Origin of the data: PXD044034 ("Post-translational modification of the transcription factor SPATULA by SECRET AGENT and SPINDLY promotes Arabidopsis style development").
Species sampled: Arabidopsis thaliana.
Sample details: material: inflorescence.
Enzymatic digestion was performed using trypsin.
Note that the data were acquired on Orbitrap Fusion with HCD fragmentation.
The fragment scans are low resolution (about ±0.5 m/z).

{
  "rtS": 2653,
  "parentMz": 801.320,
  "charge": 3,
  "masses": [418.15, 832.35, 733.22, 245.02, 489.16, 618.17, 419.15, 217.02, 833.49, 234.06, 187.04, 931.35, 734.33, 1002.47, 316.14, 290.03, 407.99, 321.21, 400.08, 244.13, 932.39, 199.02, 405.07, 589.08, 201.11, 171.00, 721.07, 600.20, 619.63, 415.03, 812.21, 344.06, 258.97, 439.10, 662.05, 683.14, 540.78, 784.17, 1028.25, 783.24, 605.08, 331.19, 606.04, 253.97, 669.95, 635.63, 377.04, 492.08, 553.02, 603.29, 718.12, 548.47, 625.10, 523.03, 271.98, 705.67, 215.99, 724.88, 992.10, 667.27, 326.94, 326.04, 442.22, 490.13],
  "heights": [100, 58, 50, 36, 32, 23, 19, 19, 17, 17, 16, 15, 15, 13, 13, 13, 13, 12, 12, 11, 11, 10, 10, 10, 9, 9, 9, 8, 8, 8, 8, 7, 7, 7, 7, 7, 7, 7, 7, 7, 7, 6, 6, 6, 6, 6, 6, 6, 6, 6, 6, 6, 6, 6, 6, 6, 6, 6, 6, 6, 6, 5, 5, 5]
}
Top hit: DEYDC[Carbamidomethyl]ESEEGGEAVVDEAPSSK
Estimated confidence: confident
Not ruled out: none in contention
Modified residues: carbamidomethylation on C5 | Monoisotopic mass: 2400.9387 Da | Share of listed intensity explained: 64% | Neutral mass: 2400.938 Da | Specificity: one end was not made by the enzyme
Fragment assignments:
  215.99 y2-18
  217.02 a2 or y2-17
  234.06 y2
  245.02 b2
  321.21 y3
  400.08 y4-18
  407.99 b3
  418.15 y4
  419.15 y4 13C
  489.16 y5
  490.13 y5 13C
  523.03 b4
  600.20 y6-18
  618.17 y6
  683.14 b5
  733.22 y7
  734.33 y7 13C
  784.17 a6
  812.21 b6
  832.35 y8
  833.49 y8 13C
  931.35 y9
  932.39 y9 13C
  1002.47 y10
  1028.25 b8